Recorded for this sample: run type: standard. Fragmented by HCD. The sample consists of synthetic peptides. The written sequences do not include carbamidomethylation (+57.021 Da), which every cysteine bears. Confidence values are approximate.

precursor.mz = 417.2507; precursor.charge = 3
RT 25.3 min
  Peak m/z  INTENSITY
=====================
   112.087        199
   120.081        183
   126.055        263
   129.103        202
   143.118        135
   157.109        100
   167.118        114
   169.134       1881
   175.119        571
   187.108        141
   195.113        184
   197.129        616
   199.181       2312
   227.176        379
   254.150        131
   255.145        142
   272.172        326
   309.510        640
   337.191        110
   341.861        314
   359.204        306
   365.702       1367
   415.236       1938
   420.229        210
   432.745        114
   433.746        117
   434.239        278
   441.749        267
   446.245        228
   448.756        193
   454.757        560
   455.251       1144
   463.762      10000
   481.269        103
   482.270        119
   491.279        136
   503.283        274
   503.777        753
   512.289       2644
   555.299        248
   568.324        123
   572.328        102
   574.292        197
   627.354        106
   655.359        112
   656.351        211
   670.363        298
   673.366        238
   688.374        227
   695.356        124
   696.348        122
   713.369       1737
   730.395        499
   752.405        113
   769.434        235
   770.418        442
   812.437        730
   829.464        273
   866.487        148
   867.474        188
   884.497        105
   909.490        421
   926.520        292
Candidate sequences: {"LLPPVGTGRSPR": "99%"}
PTMs: none
Molecular formula: C55H96N18O15
Precursor mass error: +0.0 ppm
Intensity explained: 86%
Measured neutral mass: 1248.730 Da
Order not shown by the fragments: G8-R9
Matched peaks: 112.09 (imm R-NH3), 157.11 (y1-H2O), 167.12 (int. PP-CO), 169.13 (int. PV-CO), 175.12 (y1), 195.11 (int. PP), 197.13 (int. PV), 199.18 (a2), 227.18 (b2), 254.15 (int. PVG), 255.15 (y2-NH3), 272.17 (y2), 309.51 (y9^3+), 337.19 (y6^2+), 341.86 (y10^3+), 359.20 (y3), 365.70 (y7^2+), 415.24 (y8^2+), 454.76 (y9-H2O^2+), 455.25 (y9-NH3^2+), 463.76 (y9^2+), 503.28 (y10-H2O^2+), 503.78 (y10-NH3^2+), 512.29 (y10^2+), 555.30 (y5-NH3), 568.32 (int. PVGTGR), 572.33 (y5), 655.36 (y6-H2O), 656.35 (y6-NH3), 713.37 (y7-NH3), 730.40 (y7), 812.44 (y8-NH3), 829.46 (y8), 909.49 (y9-NH3), 926.52 (y9)